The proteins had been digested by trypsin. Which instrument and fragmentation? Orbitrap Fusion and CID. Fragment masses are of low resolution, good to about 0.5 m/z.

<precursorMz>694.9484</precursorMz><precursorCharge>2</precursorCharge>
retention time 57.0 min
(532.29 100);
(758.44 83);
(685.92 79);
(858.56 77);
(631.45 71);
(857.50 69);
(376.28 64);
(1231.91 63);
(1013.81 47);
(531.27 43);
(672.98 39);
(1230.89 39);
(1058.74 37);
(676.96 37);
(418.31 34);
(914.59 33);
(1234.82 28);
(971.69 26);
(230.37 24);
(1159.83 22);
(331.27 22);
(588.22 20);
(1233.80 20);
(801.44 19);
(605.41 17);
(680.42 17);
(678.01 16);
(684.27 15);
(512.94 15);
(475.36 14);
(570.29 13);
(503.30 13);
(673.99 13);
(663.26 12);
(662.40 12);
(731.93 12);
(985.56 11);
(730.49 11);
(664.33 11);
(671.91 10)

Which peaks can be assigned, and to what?
* 376.28 = y1 +K(tmt)
* 475.36 = y2 +V
* 532.29 = y3 +G
* 631.45 = y4 +V
* 801.44 = y5 +K(ac)
* 858.56 = y6 +G
* 971.69 = y7 +L
* 1058.74 = y8 +S
* 331.27 = b1 +(tmt)-T
* 418.31 = b2 +S
* 531.27 = b3 +L
* 588.22 = b4 +G
* 758.44 = b5 +K(ac)
* 857.50 = b6 +V
* 914.59 = b7 +G
* 570.29 = b4-H2O
* 503.30 = a3
* 730.49 = a5
* 685.92 = precursor-H2O(2+)

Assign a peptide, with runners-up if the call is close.
(tmt)-TSLGK(ac)VGVK(tmt)
Conf.: 99%

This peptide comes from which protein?
Proliferation marker protein Ki-67 (MKI67, P46013), residues 1635 to 1643.

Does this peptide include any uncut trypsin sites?
Missed sites: 0.